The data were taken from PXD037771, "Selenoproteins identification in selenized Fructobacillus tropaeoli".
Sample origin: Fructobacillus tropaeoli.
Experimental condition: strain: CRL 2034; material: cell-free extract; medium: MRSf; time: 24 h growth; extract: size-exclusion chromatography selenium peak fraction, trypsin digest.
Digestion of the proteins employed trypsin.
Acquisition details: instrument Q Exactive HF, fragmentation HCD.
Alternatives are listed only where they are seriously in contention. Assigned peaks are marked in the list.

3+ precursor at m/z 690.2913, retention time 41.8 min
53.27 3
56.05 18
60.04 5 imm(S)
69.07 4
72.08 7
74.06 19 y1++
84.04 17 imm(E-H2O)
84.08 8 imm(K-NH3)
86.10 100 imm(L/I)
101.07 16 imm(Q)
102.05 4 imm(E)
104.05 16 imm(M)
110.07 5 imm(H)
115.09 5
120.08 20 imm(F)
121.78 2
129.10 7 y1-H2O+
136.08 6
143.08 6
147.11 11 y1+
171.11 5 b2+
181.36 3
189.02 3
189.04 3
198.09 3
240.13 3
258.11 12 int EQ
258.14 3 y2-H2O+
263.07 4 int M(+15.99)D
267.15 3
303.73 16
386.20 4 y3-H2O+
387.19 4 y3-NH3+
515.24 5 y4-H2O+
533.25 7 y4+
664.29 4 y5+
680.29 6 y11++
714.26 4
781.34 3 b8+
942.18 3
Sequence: IGETHDGASQM(+15.99)DFMEQEK [0.80]; IGETHDGASQMDFM(+15.99)EQEK [0.10]
The peaks do not settle the modification site.
Protein match: Elongation factor G (fusA, A0A3F3HA15) | Position in protein: 41-58 | Taxon: Fructobacillus tropaeoli | Precursor neutral mass: 2067.852 Da